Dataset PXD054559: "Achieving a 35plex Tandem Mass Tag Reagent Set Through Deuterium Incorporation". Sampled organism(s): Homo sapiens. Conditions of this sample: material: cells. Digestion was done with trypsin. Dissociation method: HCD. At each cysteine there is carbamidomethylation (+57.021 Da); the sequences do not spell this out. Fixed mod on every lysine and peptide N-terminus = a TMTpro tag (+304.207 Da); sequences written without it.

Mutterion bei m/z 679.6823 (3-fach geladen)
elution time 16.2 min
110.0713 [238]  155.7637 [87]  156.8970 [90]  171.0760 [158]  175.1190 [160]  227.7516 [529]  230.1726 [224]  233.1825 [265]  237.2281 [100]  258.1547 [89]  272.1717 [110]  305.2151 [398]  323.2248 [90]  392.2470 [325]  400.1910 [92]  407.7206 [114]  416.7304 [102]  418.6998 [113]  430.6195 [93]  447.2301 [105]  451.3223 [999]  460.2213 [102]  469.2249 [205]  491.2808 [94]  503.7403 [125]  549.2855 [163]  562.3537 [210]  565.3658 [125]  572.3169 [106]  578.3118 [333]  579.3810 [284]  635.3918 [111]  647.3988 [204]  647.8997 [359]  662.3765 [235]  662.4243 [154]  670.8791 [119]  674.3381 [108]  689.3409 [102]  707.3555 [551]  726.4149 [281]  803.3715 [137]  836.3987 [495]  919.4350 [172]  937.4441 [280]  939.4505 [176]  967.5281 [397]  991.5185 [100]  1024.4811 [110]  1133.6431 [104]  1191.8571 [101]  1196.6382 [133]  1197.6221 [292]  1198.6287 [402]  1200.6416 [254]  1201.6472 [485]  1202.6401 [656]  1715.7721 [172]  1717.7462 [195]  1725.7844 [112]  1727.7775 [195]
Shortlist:
* DASEETSTSVM[Oxidation]QK [secure]
Modified residues: oxidation on M11 | Calculated monoisotopic mass: 2036.0229 Da | Mass error: +1.1 ppm | Matched intensity: 43% | Cleavages seen: 9 of 12 | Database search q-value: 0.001 | Protein match: Nonsense-mediated mRNA decay factor SMG9 (SMG9, Q9H0W8) | Protein positions: 51-63 | Protein's organism: Homo sapiens | Precursor neutral mass: 2036.025 Da | Stretches of unproven order: D1-A2, T8-V10
Marked peaks:
tag ion: 305.2151
a1: 392.2470
y1: 451.3223
b2: 491.2808
y2-NH3: 562.3537
b3: 578.3118
y2: 579.3810
b4-H2O: 689.3409
b4: 707.3555
y3: 726.4149
b5: 836.3987
b6-H2O: 919.4350
b6: 937.4441
b7: 1024.4811
y8: 1201.6472
y8 isotope: 1202.6401